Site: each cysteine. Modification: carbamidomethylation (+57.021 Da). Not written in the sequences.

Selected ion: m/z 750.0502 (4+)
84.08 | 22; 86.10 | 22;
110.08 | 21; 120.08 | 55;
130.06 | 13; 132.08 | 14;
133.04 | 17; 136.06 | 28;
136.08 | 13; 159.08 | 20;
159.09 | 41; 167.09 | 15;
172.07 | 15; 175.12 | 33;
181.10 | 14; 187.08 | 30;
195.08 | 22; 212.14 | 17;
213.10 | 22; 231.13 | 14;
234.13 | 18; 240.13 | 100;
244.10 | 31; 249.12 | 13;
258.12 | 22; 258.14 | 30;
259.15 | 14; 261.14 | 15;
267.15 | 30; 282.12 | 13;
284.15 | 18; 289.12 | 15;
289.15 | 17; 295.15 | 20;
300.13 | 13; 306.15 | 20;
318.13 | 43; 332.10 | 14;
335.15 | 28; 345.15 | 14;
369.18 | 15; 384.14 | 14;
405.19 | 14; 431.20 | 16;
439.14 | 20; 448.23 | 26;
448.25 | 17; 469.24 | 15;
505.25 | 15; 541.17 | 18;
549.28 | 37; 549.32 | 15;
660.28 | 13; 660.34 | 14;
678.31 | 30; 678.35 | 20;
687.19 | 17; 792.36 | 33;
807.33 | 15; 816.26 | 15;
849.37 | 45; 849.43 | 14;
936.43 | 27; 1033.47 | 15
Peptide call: ASVAWFFEGCGHCDYCNSGNETLCR
Match probability: 0.90
Chemical formula: C125H177N37O42S4 | Monoisotopic mass: 2996.1735 Da | Matched intensity: 44% | Bonds covered: 10 of 24 | Stretches of unproven order: A1-S2, A4-N17
What each peak is: 86.10 imm. L/I; 120.08 imm. F; 133.04 imm. C(cam); 136.08 imm. Y; 159.08 b2; 159.09 imm. W; 175.12 y1; 240.13 b3-H2O; 258.14 b3; 318.13 y2-NH3; 335.15 y2; 405.19 int(AWF); 431.20 y3-NH3; 448.23 y3; 549.28 y4; 678.31 y5; 792.36 y6; 849.37 y7; 936.43 y8

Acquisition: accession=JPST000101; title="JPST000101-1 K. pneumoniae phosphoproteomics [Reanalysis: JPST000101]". Organism: Klebsiella pneumoniae. Phosphoproteomics of bacteria using a phosphopeptide enrichment protocol designed to identify over 1000 phosphopeptides from a single bacterial sample, used to define serine/threonine phosphorylation motifs. Bacterial proteins digested, phosphopeptides enriched, analysed by LC-MS/MS on a TripleTOF 5600. The sample: extract: phosphopeptide enrichment. Proteins were proteolysed with trypsin. Mass spectrometer used: TripleTOF 5600.